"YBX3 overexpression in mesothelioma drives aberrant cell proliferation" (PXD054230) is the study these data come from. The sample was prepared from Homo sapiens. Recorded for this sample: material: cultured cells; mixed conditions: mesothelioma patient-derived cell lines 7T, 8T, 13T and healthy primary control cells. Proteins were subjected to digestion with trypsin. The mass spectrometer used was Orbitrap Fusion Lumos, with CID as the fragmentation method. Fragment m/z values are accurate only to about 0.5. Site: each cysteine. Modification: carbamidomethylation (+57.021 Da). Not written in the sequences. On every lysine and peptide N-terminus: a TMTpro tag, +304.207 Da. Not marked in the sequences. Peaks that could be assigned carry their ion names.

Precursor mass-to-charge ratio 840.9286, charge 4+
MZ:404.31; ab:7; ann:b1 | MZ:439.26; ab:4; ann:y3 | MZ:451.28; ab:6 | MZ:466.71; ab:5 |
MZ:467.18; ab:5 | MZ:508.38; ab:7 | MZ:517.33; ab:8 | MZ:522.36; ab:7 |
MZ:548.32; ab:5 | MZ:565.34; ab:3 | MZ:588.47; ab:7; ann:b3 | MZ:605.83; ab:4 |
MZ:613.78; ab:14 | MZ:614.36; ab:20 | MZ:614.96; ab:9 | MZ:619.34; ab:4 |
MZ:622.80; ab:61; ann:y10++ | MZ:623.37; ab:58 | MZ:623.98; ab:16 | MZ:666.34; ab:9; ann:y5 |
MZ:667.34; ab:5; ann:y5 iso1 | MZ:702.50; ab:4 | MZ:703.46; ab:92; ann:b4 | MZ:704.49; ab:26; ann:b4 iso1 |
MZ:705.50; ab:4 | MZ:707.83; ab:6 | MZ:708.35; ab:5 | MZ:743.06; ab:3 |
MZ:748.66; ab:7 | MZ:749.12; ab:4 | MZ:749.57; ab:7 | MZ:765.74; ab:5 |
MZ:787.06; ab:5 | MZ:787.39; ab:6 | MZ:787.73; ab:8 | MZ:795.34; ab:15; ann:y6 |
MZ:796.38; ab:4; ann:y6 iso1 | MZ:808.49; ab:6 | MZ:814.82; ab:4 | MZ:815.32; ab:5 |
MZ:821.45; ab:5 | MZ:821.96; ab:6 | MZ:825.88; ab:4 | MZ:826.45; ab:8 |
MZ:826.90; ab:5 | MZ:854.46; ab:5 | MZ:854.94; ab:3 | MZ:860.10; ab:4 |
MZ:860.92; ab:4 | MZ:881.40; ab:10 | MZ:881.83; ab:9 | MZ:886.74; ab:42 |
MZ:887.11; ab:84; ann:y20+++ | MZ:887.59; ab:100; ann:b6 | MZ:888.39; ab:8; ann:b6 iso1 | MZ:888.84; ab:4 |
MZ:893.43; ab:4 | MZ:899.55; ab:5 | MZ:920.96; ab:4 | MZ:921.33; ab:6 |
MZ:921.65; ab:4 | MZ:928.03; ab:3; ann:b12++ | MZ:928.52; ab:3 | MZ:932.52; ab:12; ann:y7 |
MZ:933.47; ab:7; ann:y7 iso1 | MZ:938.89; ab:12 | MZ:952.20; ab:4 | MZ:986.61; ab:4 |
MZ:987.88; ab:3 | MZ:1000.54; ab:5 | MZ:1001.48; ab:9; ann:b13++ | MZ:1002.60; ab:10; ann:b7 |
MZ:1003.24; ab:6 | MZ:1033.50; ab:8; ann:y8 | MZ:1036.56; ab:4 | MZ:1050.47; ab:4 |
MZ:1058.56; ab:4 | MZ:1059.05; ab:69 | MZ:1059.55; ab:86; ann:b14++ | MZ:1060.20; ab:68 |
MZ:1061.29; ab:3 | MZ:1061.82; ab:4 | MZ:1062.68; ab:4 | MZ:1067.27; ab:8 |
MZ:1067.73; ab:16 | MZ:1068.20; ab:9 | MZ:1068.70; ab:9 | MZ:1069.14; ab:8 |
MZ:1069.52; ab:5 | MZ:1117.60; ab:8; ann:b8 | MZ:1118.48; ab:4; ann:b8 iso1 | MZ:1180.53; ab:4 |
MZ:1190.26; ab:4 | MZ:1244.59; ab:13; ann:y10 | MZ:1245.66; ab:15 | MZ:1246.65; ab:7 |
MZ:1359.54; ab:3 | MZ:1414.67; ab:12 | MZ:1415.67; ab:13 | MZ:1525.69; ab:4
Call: VLADPSDDTKGFFDPNTHENLTYR 99%
Mods: only the fixed ones; Formula: C137[13C]14H228N34[15N]4O48; Theoretical neutral mass: 3359.6919 Da; Share of listed intensity explained: 46%; Backbone bonds with an ion: 14 of 23; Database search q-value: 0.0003; Observed mass: 3359.685 Da